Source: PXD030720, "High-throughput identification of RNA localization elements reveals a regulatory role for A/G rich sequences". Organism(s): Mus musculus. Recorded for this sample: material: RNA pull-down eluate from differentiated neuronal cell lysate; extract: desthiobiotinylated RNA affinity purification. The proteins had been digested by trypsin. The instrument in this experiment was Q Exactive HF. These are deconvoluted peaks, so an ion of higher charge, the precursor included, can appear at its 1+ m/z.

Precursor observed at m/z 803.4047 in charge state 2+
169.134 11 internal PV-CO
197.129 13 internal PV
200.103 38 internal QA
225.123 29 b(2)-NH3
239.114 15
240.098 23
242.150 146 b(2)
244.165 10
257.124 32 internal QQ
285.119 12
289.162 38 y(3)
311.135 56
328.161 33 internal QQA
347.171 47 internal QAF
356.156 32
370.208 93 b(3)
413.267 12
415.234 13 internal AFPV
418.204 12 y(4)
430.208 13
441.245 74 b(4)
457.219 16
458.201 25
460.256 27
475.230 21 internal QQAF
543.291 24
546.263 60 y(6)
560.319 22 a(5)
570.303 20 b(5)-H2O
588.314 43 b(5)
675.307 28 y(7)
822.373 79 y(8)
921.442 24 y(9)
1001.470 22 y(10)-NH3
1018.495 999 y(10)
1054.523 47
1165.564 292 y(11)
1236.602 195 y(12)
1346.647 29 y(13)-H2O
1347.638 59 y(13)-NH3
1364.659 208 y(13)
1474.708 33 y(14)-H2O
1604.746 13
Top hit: IQQAFPVFEGAEGGR (confident)
Elemental formula: C72H108N20O22
Calculated monoisotopic mass: 1604.7947 Da
Explained intensity: 89%
Cleavages seen: 10 of 14
Neutral mass: 1604.795 Da